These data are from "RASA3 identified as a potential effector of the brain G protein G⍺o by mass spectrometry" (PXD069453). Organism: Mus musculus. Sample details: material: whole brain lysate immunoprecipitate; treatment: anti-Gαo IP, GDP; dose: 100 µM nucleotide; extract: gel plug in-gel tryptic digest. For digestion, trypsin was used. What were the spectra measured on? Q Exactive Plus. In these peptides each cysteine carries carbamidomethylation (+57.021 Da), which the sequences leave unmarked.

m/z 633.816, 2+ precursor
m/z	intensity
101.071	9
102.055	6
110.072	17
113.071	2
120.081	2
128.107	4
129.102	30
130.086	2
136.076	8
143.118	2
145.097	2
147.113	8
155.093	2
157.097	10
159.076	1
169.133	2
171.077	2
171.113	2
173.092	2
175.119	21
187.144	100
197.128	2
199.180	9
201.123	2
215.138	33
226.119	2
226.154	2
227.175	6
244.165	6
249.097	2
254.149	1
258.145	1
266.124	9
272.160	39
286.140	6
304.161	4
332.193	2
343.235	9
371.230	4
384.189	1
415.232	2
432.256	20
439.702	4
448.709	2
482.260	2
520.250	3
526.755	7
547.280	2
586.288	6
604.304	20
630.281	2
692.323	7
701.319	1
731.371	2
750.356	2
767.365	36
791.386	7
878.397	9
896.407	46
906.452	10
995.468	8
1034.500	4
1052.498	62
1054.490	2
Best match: TLGVEYGDKER 90%
Modifications: none
Formula: C54H87N15O20
Share of listed intensity explained: 81%
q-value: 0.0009
Protein: Guanine nucleotide-binding protein G(o) subunit alpha (Gnao1, P18872)
Observed mass: 1265.617 Da
Order not fixed by the main ion series: T1-L2
Annotation:
102.055	imm(E)
129.102	GV-CO internal
136.076	imm(Y)
143.118	LG-CO internal
157.097	GV internal
171.113	LG internal
175.119	y1
187.144	a2
197.128	b2-H2O
215.138	b2
244.165	a3
254.149	b3-H2O
258.145	KE internal
272.160	b3
286.140	GVE internal
304.161	y2
343.235	a4
371.230	b4
384.189	y6^2+
415.232	y3-NH3
432.256	y3
439.702	y7-H2O^2+
448.709	y7^2+
482.260	b5-H2O
526.755	y9^2+
547.280	y4
586.288	y5-H2O
604.304	y5
767.365	y6
878.397	y7-H2O
896.407	y7
995.468	y8
1034.500	y9-H2O
1052.498	y9